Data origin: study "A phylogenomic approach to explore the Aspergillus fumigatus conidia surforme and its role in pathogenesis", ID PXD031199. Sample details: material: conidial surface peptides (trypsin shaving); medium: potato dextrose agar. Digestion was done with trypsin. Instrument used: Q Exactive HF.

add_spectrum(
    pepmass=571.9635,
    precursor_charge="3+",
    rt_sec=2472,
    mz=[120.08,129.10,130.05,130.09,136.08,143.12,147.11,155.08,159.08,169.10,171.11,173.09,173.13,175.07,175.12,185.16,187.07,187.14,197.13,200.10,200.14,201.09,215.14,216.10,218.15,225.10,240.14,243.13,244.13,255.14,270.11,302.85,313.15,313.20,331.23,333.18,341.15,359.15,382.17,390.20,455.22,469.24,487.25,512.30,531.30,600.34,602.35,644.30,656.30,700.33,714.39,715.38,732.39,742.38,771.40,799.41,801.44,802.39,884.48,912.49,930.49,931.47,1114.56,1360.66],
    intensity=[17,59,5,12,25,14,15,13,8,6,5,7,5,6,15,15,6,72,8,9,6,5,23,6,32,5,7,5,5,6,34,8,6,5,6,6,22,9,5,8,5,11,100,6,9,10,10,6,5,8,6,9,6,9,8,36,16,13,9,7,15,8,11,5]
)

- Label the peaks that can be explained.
  147.11: y(1) +K | 218.15: y(2) +A | 333.18: y(3) +D | 390.20: y(4) +G | 487.25: y(5) +P | 244.13: y(5)²⁺ | 600.34: y(6) +I | 715.38: y(7) +D | 802.39: y(8) +S | 313.20: b(3) +VGR | 512.30: b(5) +QA | 742.38: b(7) +TE | 799.41: b(8) +G | 912.49: b(9) +L | 1114.56: b(11) +SD | 130.09: y(1)-NH3 | 200.14: y(2)-H2O | 469.24: y(5)-H2O | 129.10: a(2) | 714.39: a(7) | 143.12: int GL-CO | 155.08: int PG | 159.08: int EG-CO | 171.11: int GL | 173.09: int AT | 187.07: int EG | 200.10: int QA | 270.11: int PGD | 341.15: int PGDA | 359.15: int ATEG

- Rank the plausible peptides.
  VGRQATEGLSDIPGDAK
Est. probability: 0.99
Alternative assignments: none

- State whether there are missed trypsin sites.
  1 altogether: after R3.

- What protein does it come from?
  Conidiation-specific protein 6 (Aud_008209, A0A8E0QWM0, Aspergillus udagawae), residues 124 to 140; the same sequence is also encoded elsewhere (other genes: 4).

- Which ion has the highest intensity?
  You are looking at y(5) at m/z 487.25, which corresponds to the last 5 residues (PGDAK), charge 1+.